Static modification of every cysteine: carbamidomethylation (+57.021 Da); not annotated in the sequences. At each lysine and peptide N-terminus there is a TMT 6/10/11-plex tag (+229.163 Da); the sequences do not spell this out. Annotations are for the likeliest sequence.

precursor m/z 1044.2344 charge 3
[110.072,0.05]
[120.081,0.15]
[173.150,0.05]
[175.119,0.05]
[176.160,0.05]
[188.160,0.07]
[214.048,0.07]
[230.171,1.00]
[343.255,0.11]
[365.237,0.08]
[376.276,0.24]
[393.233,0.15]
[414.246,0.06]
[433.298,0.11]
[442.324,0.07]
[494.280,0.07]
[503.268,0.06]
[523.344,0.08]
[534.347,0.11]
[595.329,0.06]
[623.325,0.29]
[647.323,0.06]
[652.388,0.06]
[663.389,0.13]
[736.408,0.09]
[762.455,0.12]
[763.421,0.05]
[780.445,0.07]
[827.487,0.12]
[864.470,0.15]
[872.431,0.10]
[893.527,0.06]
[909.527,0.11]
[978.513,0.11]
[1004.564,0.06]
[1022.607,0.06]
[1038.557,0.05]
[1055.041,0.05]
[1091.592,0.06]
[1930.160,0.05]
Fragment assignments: 376.276 y(1)+ | 433.298 y(2)+ | 534.347 y(3)+ | 663.389 y(4)+ | 762.455 y(5)+ | 909.527 y(6)+ | 1022.607 y(7)+ | 393.233 b(1)+ | 494.280 b(2)+ | 623.325 b(3)+ | 736.408 b(4)+ | 864.470 b(5)+ | 978.513 b(6)+ | 1091.592 b(7)+ | 1055.041 b(14)++ | 365.237 a(1)+ | 595.329 a(3)+ | 1038.557 prec-NH3+++ | 120.081 imm F | 230.171 tag ion
Sequence: YTELQNLGETDEEKLFVETGK
Match confidence: 0.99
Next best: none close
Mods: only the fixed ones; Formula: C131[13C]12H227N28[15N]3O46; Theoretical neutral mass: 3129.6690 Da; Precursor mass error: +3.9 ppm; Intensity explained: 70%; Cleavages seen: 14 of 20; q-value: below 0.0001; Organism: Mus musculus; Observed mass: 3129.681 Da; Order taken from the database: G8-K14

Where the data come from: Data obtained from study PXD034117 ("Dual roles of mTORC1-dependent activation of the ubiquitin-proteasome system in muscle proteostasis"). The sample comes from Mus musculus. Sample details: material: skeletal muscle. Digestion enzyme: trypsin. Instrument | Q Exactive HF.